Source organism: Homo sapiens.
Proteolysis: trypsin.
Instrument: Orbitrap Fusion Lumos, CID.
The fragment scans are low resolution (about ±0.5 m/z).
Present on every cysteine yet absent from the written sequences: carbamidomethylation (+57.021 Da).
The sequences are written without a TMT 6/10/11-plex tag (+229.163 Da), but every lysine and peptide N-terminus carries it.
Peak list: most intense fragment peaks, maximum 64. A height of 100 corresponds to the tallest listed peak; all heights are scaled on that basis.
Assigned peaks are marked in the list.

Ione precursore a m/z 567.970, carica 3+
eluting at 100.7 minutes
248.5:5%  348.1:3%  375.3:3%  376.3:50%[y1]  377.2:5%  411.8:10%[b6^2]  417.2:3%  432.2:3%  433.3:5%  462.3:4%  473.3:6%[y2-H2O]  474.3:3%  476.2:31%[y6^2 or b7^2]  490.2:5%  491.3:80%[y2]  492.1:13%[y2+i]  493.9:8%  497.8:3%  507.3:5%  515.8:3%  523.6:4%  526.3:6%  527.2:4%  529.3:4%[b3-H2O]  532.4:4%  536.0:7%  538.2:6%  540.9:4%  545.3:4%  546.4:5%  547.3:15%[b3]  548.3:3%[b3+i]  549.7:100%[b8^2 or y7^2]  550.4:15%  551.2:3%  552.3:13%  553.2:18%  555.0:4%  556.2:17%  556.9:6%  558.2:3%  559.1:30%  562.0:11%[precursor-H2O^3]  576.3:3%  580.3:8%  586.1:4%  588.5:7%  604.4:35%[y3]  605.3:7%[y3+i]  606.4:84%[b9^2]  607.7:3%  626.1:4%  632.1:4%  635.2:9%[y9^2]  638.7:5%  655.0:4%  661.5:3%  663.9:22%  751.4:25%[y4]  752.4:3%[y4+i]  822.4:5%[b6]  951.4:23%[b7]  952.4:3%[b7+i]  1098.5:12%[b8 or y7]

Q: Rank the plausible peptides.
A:
  M(+15.99)GIGM(+15.99)AEFLDK, 99%